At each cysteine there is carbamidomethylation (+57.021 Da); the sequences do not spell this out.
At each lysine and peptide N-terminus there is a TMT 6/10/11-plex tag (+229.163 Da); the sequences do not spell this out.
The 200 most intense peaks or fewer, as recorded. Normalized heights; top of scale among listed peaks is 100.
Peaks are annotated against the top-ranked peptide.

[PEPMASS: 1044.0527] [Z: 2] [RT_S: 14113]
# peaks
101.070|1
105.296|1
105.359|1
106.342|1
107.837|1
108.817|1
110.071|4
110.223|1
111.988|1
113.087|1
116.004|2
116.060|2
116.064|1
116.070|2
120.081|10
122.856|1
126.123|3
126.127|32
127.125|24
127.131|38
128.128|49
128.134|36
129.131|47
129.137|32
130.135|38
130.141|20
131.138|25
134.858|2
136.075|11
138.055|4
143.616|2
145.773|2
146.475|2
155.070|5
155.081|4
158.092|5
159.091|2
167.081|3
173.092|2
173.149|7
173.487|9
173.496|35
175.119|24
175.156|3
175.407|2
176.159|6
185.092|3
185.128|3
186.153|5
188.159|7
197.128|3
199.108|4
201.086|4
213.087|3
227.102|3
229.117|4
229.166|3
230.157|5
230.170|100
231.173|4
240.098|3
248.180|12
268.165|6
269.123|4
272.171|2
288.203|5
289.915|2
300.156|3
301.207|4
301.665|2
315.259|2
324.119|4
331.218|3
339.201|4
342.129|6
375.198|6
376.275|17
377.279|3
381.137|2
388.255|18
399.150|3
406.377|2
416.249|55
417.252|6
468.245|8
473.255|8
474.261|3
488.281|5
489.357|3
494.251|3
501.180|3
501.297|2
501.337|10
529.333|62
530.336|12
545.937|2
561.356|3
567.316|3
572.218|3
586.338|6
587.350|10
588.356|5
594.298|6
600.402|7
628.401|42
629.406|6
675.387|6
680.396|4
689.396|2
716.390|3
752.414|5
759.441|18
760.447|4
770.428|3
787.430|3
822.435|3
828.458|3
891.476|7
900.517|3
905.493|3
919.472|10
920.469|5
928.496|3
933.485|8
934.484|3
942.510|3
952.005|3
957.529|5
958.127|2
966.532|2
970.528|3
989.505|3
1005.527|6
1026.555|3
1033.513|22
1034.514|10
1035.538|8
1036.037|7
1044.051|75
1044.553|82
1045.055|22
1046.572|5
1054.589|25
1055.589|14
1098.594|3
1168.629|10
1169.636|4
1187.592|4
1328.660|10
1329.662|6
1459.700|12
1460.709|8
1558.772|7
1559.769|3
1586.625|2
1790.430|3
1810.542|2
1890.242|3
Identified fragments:
  175.119 y1+ +R
  375.198 y3+ +AE
  488.281 y4+ +I
  587.350 y5+ +V
  716.390 y6+ +E
  787.430 y7+ +A
  900.517 y8+ +L
  957.529 y9+ +G
  1054.589 y10+ +P
  1168.629 y11+ +N
  1328.660 y12+ +C
  1459.700 y13+ +M
  1558.772 y14+ +V
  416.249 b1+ +W
  529.333 b2+ +L
  628.401 b3+ +V
  759.441 b4+ +M
  919.472 b5+ +C
  1033.513 b6+ +N
  1187.592 b8+ +PG
  158.092 y1-NH3+
  388.255 a1+
  501.337 a2+
  600.402 a3+
  891.476 a5+
  1035.538 precursor-NH3++
  1044.051 precursor++
  155.081 int(PG)
  173.092 int(AE-CO)
  185.128 int(LA)
  201.086 int(AE)
  229.117 int(EV)
  268.165 int(PGL)
  269.123 int(NPG)
  300.156 int(AEV)
  339.201 int(PGLA)
  468.245 int(PGLAE)
  567.316 int(PGLAEV)
  159.091 imm(W)
  230.170 whole tag
  126.123 reporter ion
  126.127 reporter ion
  127.125 reporter ion
  127.131 reporter ion
  128.128 reporter ion
  128.134 reporter ion
  129.131 reporter ion
  129.137 reporter ion
  130.135 reporter ion
  130.141 reporter ion
  131.138 reporter ion
  231.173 whole tag iso1
  417.252 b1+ iso1
  530.336 b2+ iso1
  588.356 y5+ iso1
  629.406 b3+ iso1
  760.447 b4+ iso1
  920.469 b5+ iso1
  1034.514 b6+ iso1
  1036.037 precursor-NH3++ iso1
  1044.553 precursor++ iso1
  1045.055 precursor++ iso2
  1055.589 y10+ iso1
  1169.636 y11+ iso1
  1329.662 y12+ iso1
  1460.709 y13+ iso1
  1559.769 y14+ iso1
Best match: WLVMCNPGLAEVIAER
P(correct): 99%
Could also be: none
Modifications: only the fixed ones
Precursor mass error: +0.1 ppm
Backbone bonds with an ion: 14 of 15
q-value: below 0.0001
Measured neutral mass: 2086.091 Da
Order not shown by the fragments: A14-E15

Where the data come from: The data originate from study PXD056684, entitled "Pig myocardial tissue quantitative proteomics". The sample is from Sus scrofa domesticus. Sample details: strain: Large White; material: myocardial tissue. The digestion used trypsin. Peptides were fragmented with HCD and the spectra were recorded on Orbitrap Fusion.